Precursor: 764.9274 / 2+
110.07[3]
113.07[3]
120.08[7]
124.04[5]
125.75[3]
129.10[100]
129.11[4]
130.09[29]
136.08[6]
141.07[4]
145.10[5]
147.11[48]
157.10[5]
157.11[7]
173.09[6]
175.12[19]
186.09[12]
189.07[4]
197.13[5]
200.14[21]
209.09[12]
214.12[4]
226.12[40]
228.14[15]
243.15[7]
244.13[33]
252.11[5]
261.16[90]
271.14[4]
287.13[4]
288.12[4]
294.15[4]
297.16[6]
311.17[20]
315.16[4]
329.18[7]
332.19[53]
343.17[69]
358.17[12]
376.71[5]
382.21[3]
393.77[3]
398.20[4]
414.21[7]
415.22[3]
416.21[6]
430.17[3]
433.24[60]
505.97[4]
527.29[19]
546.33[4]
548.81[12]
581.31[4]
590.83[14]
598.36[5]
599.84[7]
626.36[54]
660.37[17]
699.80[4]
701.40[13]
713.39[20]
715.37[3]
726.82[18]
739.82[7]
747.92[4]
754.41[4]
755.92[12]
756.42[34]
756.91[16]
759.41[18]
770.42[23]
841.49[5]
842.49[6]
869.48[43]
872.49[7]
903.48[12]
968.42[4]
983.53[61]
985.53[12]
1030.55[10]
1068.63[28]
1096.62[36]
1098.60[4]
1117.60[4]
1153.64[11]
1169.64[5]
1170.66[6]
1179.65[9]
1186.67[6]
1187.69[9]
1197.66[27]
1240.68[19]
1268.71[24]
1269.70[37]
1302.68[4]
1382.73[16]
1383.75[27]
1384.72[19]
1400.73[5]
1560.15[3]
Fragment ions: 147.11 [y1 +K] | 261.16 [y2 +N] | 332.19 [y3 +A] | 433.24 [y4 +T] | 546.33 [y5 +I] | 660.37 [y6 +N] | 903.48 [y9 +SGV] | 1186.67 [y12 +ALV] | 343.17 [b3 +RAD] | 414.21 [b4 +A] | 527.29 [b5 +L] | 626.36 [b6 +V] | 713.39 [b7 +S] | 770.42 [b8 +G] | 869.48 [b9 +V] | 983.53 [b10 +N] | 1096.62 [b11 +I] | 548.81 [b11²⁺] | 1197.66 [b12 +T] | 1268.71 [b13 +A] | 1382.73 [b14 +N] | 129.10 [y1-H2O] | 130.09 [y1-NH3] | 243.15 [y2-H2O] | 244.13 [y2-NH3] | 315.16 [y3-NH3] | 416.21 [y4-NH3] | 985.53 [y10-NH3] | 1098.60 [y11-NH3] | 1169.64 [y12-NH3] | 376.71 [b8-H2O²⁺] | 1179.65 [b12-H2O] | 129.11 [a1] | 598.36 [a6] | 841.49 [a9] | 755.92 [precursor-H2O²⁺] | 756.42 [precursor-NH3²⁺] | 145.10 [TA-CO internal] | 157.10 [GV internal] | 173.09 [TA internal] | 186.09 [AN internal] | 200.14 [NI-CO internal] | 214.12 [VN internal] | 228.14 [NI internal] | 271.14 [GVN internal] | 287.13 [TAN internal] | 311.17 [NIT-H2O internal] | 329.18 [NIT internal] | 358.17 [SGVN internal] | 1269.70 [b13+i]
ID: RADALVSGVNITANK (confidence 99%)
Modified residues: none | Molecular formula: C64H113N21O22 | Calculated mass: 1527.8369 Da | Mass error: +2.2 ppm | Matched intensity: 72% | Cleavages seen: 12 of 14 | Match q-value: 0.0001 | Observed mass: 1527.840 Da | Order not fixed by the main ion series: R1-D3

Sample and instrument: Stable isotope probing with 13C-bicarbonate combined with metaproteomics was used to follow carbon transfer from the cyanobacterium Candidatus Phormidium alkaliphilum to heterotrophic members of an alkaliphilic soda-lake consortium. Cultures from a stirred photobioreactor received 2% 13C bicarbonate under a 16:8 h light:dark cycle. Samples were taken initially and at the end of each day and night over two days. Sample conditions: organism: cyanobacterial consortium (Candidatus Phormidium alkaliphilum with heterotrophic bacteria); material: cell pellet; treatment: 13C-bicarbonate (2% 13C); setting: stirred photobioreactor, 16:8 h light:dark. Cleaved with trypsin. Recorded with HCD fragmentation (instrument: Q Exactive).